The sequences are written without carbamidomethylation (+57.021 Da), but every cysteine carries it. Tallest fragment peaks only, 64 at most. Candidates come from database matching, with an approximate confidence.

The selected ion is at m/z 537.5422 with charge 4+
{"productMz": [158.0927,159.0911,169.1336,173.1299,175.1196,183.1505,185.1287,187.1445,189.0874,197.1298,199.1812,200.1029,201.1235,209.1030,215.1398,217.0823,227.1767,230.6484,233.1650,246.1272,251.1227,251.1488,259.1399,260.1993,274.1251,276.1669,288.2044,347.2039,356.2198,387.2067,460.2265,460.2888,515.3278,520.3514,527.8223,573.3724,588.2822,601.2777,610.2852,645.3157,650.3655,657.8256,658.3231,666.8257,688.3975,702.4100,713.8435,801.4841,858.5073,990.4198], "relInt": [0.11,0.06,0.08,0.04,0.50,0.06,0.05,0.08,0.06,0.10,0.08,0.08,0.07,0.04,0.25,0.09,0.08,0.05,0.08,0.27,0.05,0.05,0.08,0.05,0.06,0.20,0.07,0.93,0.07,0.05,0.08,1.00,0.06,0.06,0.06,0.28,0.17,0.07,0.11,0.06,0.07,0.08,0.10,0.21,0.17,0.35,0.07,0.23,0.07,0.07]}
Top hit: KAMEGAGTDEKTLIEILATR
Reliability: 0.99
Competing matches: nothing close
Error: +4.3 ppm
Bond coverage: 11 of 19
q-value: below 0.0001
Observed mass: 2146.140 Da
Fragment ions:
ion	m/z
y1-NH3	158.0927
y1	175.1196
internal LA	185.1287
internal TL-CO	187.1445
internal TD-CO	189.0874
internal TL-H2O	197.1298
internal LI-CO	199.1812
internal TL	215.1398
internal TD	217.0823
internal LI	227.1767
y4 2+	230.6484
y2-NH3	259.1399
y2	276.1669
y3	347.2039
internal LIE	356.2198
b4	460.2265
y4	460.2888
y5	573.3724
b6	588.2822
b12-H2O 2+	601.2777
b12 2+	610.2852
b13-H2O 2+	657.8256
b13-H2O 2+ iso1	658.3231
b13 2+	666.8257
y6	702.4100
b10	990.4198

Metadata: The biological material was derived from Mus musculus. Recorded for this sample: strain: GAN-KP gastric cancer cells; material: extracellular vesicles from conditioned medium. The proteins had been digested by trypsin. MS/MS acquired on Q Exactive.